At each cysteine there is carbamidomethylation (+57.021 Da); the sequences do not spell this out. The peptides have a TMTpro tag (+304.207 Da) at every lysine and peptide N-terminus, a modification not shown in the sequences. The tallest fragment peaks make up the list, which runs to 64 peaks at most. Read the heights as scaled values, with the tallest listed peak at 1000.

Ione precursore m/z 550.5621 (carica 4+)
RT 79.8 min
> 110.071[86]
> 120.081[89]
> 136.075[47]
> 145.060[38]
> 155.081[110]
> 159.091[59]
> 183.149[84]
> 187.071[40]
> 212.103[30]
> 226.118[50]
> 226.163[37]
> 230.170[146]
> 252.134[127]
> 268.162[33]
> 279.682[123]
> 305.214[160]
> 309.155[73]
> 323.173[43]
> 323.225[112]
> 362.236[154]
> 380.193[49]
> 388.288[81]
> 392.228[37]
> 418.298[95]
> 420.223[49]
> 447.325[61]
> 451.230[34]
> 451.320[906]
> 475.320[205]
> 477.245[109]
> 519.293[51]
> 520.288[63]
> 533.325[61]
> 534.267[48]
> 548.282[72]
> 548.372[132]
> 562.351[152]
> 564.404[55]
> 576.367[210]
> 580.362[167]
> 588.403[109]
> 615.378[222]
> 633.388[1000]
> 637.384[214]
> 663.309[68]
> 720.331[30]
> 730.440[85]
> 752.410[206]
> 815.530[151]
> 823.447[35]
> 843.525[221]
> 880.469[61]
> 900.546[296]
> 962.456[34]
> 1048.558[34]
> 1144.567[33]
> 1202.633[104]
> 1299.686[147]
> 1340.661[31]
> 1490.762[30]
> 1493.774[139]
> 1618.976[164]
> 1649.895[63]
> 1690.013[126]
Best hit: GLTGPIGPPGPAGAN[+0.9840]GEK (0.99)
Modified residues: deamidation on N15
Error: +0.0 ppm
Backbone bonds with an ion: 15 of 17
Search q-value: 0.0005
Protein: Collagen alpha-1(II) chain (Col2a1, P28481)
Position in protein: 786-803
Species: Mus musculus
Neutral mass: 2198.219 Da
Explained peaks:
633.388: b4
451.320: y1
900.546: b7
615.378: b4-H2O
843.525: b6
637.384: y3
576.367: b3
752.410: y4
475.320: b2
580.362: y2
305.214: intact tag
362.236: b1
562.351: y2-H2O
815.530: a6
1299.686: y11
548.372: a3
252.134: int(GPP)
155.081: int(GP)
477.245: int(PPGPAG)
1202.633: y10
730.440: b5
309.155: int(GPPG)
880.469: y6
447.325: a2
519.293: int(PIGPPG)
226.118: int(GPA)
420.223: int(PPGPA)
380.193: int(PGPAG)
323.173: int(PGPA)
187.071: int(AN[+0.9840])
226.163: y1++
823.447: y5
1048.558: y8
451.230: int(PGPAGA)

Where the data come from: Biological source: Mus musculus. Sample details: material: chondrocytes; extract: total protein (unenriched); fraction: 06. Proteins were digested with trypsin. Tandem mass spectra were obtained on Orbitrap Fusion Lumos.